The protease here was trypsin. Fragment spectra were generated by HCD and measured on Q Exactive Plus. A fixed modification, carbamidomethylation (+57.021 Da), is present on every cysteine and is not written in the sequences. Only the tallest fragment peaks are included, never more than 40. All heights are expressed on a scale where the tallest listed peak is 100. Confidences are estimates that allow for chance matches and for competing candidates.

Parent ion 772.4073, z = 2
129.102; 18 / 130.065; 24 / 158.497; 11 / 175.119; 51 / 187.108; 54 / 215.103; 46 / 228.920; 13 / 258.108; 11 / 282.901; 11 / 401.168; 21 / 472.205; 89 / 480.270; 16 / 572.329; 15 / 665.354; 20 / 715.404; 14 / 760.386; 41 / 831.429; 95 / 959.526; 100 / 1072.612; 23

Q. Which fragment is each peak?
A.
175.119 → y1
831.429 → y8
959.526 → y9
480.270 → y9^2
1072.612 → y10
572.329 → y11^2
665.354 → y13^2
215.103 → b2
401.168 → b4
472.205 → b5
187.108 → a2
258.108 → internal ADA

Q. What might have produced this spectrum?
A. DVADAIKAEGGKVDR [0.99]